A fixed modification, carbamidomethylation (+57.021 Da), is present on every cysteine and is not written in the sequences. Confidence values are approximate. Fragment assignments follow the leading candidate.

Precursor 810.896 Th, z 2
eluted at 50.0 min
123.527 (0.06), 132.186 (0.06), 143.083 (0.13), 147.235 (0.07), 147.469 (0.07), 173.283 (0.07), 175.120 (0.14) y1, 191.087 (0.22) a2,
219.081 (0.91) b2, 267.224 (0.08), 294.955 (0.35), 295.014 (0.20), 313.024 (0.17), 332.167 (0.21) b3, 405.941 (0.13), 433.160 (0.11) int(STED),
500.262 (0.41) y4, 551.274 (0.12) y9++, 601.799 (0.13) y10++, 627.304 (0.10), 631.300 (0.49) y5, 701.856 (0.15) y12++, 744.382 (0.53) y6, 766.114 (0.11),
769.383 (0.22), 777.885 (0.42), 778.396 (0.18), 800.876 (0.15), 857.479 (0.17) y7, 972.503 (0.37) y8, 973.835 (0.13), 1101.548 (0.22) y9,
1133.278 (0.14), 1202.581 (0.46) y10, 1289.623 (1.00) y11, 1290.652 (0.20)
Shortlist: {"SMLSTEDLLMSHTR": "99%"}
Mods: none | Chemical formula: C66H113N19O24S2 | Matched intensity: 65% | From protein: Probable guanine nucleotide exchange factor MCF2L2 (MCF2L2, Q86YR7) | Position in protein: 232-245 | Taxon: Homo sapiens

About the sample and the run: The sample analysed here came from Homo sapiens. The proteins underwent trypsin digestion. Fragmentation mode: HCD.